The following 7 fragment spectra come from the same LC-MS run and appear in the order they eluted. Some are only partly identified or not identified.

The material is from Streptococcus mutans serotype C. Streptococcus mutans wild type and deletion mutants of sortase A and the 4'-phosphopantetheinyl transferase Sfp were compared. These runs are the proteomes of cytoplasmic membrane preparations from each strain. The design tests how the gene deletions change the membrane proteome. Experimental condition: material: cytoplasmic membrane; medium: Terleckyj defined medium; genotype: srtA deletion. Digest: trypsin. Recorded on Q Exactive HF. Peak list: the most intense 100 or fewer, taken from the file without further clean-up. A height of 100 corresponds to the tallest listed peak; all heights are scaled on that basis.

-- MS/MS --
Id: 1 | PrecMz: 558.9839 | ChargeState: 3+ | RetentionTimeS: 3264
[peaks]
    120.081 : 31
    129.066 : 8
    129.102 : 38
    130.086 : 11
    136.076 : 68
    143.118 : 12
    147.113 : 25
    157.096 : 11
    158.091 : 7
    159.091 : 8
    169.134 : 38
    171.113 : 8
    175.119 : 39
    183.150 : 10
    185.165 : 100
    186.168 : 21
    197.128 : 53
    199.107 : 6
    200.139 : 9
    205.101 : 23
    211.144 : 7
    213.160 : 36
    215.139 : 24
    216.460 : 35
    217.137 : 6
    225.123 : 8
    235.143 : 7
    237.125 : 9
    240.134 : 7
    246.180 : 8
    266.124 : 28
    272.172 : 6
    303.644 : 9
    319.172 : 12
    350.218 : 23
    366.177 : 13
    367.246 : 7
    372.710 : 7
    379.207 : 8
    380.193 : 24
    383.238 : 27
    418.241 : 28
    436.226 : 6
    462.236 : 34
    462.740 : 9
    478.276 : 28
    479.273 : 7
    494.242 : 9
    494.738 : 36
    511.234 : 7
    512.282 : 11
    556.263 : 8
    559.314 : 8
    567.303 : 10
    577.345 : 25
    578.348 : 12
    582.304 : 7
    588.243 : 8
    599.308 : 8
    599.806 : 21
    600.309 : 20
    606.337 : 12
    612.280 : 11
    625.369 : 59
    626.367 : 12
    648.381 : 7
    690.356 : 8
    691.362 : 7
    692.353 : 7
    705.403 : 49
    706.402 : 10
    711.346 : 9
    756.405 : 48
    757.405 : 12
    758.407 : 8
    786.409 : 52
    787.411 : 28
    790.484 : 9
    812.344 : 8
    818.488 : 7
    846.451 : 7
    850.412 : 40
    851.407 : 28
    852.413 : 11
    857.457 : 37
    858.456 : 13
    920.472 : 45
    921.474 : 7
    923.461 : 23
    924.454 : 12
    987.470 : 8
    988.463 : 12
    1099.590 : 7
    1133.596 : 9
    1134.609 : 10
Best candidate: VLHQVAGLTMLEHVK
How sure: 99%
Also possible: none
PTMs: none; Elemental formula: C75H127N21O20S; Share of listed intensity explained: 38%; Backbone bonds with an ion: 13 of 14
Assignments: 185.165 = a2 | 625.369 = y5 | 705.403 = b7 | 756.405 = y6 | 129.102 = y1-H2O | 857.457 = y7 | 213.160 = b2 | 478.276 = b4 | 383.238 = y3 | 577.345 = b5 | 147.113 = y1 | 380.193 = internal-LEH | 350.218 = b3 | 186.168 = a2 13C | 366.177 = internal-EHV | 858.456 = y7 13C | 578.348 = b5 13C | 626.367 = y5 13C | 757.405 = y6 13C | 512.282 = y4 | 130.086 = y1-NH3 | 706.402 = b7 13C | 379.207 = internal-LHQ | 246.180 = y2 | 758.407 = y6 13C2 | 818.488 = b8 | 511.234 = internal-MLEH | 648.381 = b6

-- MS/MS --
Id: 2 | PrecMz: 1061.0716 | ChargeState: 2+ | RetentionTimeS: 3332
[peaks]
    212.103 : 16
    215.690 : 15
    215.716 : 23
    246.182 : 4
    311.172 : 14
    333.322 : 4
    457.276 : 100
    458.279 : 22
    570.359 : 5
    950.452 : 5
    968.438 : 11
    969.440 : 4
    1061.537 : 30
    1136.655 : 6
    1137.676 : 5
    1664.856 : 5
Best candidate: QTAAQENKNPVDLAAIPNVK
How sure: 60%
Also possible: anything else (40%)
Assignments: 457.276 = y4 | 458.279 = y4 13C | 212.103 = b2-H2O | 311.172 = internal-NPV | 968.438 = b9-NH3 | 1136.655 = y11 | 1664.856 = b16 | 570.359 = y5 | 246.182 = y2 | 969.440 = b9-NH3 13C

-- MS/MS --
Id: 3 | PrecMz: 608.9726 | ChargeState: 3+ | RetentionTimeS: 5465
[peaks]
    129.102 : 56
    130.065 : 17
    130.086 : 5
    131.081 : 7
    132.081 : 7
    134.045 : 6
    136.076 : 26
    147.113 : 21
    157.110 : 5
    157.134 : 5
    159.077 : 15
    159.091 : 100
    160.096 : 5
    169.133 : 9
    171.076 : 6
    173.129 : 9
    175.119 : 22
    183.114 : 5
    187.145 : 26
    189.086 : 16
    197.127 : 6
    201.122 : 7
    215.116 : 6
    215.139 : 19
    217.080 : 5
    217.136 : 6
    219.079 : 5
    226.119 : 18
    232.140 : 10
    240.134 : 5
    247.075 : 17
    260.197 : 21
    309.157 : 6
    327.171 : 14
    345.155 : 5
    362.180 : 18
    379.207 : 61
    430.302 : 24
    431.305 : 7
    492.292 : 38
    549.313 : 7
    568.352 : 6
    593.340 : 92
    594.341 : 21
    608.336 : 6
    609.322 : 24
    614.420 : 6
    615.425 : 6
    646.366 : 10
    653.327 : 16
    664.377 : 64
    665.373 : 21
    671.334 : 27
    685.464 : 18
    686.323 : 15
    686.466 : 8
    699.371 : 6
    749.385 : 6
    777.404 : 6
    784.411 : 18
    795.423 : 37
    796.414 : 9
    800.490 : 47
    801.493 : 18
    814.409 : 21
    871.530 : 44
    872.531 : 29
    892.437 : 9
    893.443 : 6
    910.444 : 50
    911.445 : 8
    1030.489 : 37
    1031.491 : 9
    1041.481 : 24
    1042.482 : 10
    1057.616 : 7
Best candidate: SEKPQTLMDMATIFGR
How sure: 99%
Also possible: none
PTMs: none; Elemental formula: C78H129N21O25S2; Share of listed intensity explained: 52%; Backbone bonds with an ion: 11 of 15
Assignments: 593.340 = y5 | 664.377 = y6 | 379.207 = y3 | 910.444 = y8 | 492.292 = y4 | 795.423 = y7 | 1030.489 = b9 | 671.334 = b6 | 187.145 = internal-TL-CO | 1041.481 = y9 | 175.119 = y1 | 594.341 = y5 13C | 215.139 = internal-TL | 226.119 = internal-PQ | 784.411 = b7 | 362.180 = y3-NH3 | 247.075 = internal-MD | 189.086 = a2 | 653.327 = b6-H2O | 327.171 = b3-H2O | 1042.482 = y9 13C | 646.366 = y6-H2O | 232.140 = y2 | 1031.491 = b9 13C | 892.437 = y8-H2O | 911.445 = y8 13C | 893.443 = y8-H2O 13C | 777.404 = y7-H2O | 197.127 = internal-TL-H2O | 215.116 = y2-NH3 | 219.079 = internal-MD-CO | 157.110 = y1-H2O | 217.080 = b2

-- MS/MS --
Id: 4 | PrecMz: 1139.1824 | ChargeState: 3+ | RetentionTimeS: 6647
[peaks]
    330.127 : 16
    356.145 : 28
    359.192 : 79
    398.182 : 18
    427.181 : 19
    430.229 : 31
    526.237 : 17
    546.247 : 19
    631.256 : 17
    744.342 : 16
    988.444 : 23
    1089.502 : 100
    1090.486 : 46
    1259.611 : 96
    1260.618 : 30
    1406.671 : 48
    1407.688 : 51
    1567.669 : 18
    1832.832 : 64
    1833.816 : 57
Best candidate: ANEC[Carbamidomethyl]GVLENPWNQAPEEAFGITNSVEEAPDK
How sure: 90%
Also possible: none
PTMs: carbamidomethylation on C4; Elemental formula: C146H219N39O54S; Share of listed intensity explained: 76%; Backbone bonds with an ion: 9 of 30
Assignments: 1089.502 = y10 | 1259.611 = y12 | 359.192 = y3 | 1832.832 = y17 | 1406.671 = y13 | 430.229 = y4 | 1260.618 = y12 13C | 356.145 = internal-PEE | 988.444 = y9 | 427.181 = internal-APEE | 398.182 = internal-NPW | 631.256 = b6 | 526.237 = internal-PWNQ | 744.342 = b7 | 330.127 = internal-EEA

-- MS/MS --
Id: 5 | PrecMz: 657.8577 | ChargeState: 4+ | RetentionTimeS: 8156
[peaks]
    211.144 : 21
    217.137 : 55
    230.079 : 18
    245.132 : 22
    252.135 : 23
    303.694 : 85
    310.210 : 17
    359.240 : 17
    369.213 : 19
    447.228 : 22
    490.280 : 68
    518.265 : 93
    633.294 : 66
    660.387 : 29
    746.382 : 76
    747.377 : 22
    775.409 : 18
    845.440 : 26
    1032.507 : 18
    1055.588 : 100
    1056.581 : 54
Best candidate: LMVYTGAAGIDPATVLPLVIDAGTNR
How sure: 90%
Also possible: none
PTMs: none; Elemental formula: C117H194N30O36S; Share of listed intensity explained: 60%; Backbone bonds with an ion: 7 of 25
Assignments: 1055.588 = y10 | 518.265 = y5 | 746.382 = y7 | 633.294 = y6 | 217.137 = a2 | 845.440 = y8 | 447.228 = y4 | 245.132 = b2 | 211.144 = internal-LP | 369.213 = internal-PATV | 310.210 = internal-VLP

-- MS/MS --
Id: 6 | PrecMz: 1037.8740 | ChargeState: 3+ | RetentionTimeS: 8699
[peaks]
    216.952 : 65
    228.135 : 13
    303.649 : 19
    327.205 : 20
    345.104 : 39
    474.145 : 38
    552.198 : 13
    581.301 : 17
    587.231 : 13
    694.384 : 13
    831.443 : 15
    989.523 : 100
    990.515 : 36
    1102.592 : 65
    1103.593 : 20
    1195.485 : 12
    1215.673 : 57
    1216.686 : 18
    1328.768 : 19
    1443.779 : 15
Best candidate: DNDELINVLLTNGQEDIIIGTHLGYSVR
How sure: 90%
Also possible: none
PTMs: none; Elemental formula: C135H219N37O47; Share of listed intensity explained: 73%; Backbone bonds with an ion: 11 of 27
Assignments: 989.523 = y9 | 1102.592 = y10 | 1215.673 = y11 | 345.104 = b3 | 474.145 = b4 | 1103.593 = y10 13C | 1328.768 = y12 | 1216.686 = y11 13C | 581.301 = y5 | 1443.779 = y13 | 831.443 = y7 | 587.231 = b5 | 694.384 = y6 | 228.135 = internal-IN

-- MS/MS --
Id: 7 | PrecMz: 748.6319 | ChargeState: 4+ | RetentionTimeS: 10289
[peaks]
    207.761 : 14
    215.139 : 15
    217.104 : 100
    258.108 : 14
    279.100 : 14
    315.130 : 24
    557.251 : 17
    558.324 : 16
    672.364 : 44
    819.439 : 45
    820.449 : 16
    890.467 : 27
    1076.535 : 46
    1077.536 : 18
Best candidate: ANEIELQALTQEIYDLAGEAFNINSPK
How sure: 90%
Also possible: none
PTMs: none; Elemental formula: C132H207N33O46; Share of listed intensity explained: 69%; Backbone bonds with an ion: 7 of 26
Assignments: 1076.535 = y10 | 819.439 = y7 | 672.364 = y6 | 890.467 = y8 | 315.130 = b3 | 1077.536 = y10 13C | 557.251 = b5 | 558.324 = y5 | 820.449 = y7 13C | 215.139 = internal-LT | 258.108 = internal-QE